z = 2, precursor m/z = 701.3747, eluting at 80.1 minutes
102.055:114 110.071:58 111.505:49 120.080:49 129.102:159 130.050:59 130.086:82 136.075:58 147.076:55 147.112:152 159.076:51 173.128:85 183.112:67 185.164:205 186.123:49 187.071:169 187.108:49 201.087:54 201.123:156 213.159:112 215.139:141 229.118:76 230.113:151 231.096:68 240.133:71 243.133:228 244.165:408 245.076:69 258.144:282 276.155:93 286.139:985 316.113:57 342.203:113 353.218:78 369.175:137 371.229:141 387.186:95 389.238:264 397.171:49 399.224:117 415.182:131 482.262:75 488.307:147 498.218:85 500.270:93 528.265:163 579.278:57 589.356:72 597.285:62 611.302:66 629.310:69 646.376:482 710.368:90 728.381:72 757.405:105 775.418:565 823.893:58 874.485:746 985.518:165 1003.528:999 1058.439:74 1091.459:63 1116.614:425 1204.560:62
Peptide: ADVIEVEGTVLEK
Chance of being right: 0.99
Mods: none
Formula: C61H104N14O23
Theoretical neutral mass: 1400.7399 Da
Error: -3.6 ppm
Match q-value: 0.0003
Source protein: Translation initiation factor IF-1 (infA, A0ABX6JG12)
Species: Blautia producta
Stretches of unproven order: A1-D2
Assigned peaks: 102.06 -> imm(E), 129.10 -> y1-H2O, 130.09 -> y1-NH3, 147.11 -> y1, 159.08 -> a2, 173.13 -> int. TV-CO, 183.11 -> int. TV-H2O, 185.16 -> int. VI-CO, 187.07 -> b2, 201.12 -> int. TV, 213.16 -> int. VI, 215.14 -> int. IE-CO, 229.12 -> int. EV, 243.13 -> int. IE, 258.14 -> a3, 276.16 -> y2, 286.14 -> b3, 342.20 -> int. VIE, 371.23 -> y3-H2O, 387.19 -> int. VEGT, 389.24 -> y3, 399.22 -> b4, 415.18 -> int. EVEG, 488.31 -> y4, 500.27 -> a5, 528.27 -> b5, 589.36 -> y5, 646.38 -> y6, 757.41 -> y7-H2O, 775.42 -> y7, 874.49 -> y8, 985.52 -> y9-H2O, 1003.53 -> y9, 1116.61 -> y10

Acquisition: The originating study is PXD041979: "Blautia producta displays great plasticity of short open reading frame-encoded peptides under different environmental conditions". The material is from Blautia producta ATCC 27340 = DSM 2950. Recorded for this sample: strain: DSM 2950; genome: CP039126; material: cells; time: exponential phase; medium: YCFA; extract: low-molecular-weight fraction, basic depletion (ACN/TEAB). The digesting enzyme was trypsin. The data were collected using HCD fragmentation.